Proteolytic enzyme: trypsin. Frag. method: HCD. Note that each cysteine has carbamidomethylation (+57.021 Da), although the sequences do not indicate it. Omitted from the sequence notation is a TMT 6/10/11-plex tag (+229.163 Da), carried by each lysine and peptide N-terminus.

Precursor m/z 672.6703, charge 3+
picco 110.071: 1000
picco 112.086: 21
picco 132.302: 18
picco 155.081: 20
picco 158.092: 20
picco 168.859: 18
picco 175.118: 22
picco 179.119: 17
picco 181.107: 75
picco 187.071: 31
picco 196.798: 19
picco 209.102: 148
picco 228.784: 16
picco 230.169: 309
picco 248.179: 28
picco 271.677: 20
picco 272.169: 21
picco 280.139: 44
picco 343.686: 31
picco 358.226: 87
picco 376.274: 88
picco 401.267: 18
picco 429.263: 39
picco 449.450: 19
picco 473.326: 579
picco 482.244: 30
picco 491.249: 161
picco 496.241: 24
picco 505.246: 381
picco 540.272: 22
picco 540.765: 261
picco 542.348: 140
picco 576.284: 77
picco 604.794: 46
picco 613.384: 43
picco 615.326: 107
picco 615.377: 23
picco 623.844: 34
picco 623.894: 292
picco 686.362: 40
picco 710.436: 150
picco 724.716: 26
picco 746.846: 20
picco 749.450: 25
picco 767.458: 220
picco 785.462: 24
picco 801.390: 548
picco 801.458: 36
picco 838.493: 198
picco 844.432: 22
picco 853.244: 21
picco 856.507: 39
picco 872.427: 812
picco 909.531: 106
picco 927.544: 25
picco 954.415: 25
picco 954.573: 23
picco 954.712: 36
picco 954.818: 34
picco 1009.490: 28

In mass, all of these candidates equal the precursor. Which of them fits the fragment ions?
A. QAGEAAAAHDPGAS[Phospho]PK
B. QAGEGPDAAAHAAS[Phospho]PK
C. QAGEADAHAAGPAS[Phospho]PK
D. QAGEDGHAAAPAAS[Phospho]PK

Candidate C. How many b and y ions does each candidate match? 7 for A, 5 for B, 13 for C and 5 for D.

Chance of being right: 99%
Marked peaks: 110.071 [immonium H], 155.081 [GP internal], 181.107 [AH-CO internal], 187.071 [GE internal], 209.102 [AH internal], 230.169 [intact tag], 271.677 [y3-H3PO4++], 280.139 [AHA internal], 358.226 [b1], 376.274 [y1], 401.267 [a2], 429.263 [b2], 473.326 [y2], 496.241 [b8-H2O++], 505.246 [b8++], 540.765 [b9++], 542.348 [y3-H3PO4], 576.284 [b10++], 604.794 [b11++], 613.384 [y4-H3PO4], 615.326 [b4], 686.362 [b5], 710.436 [y5-H3PO4], 767.458 [y6-H3PO4], 801.390 [b6], 838.493 [y7-H3PO4], 844.432 [a7], 872.427 [b7], 909.531 [y8-H3PO4], 1009.490 [b8]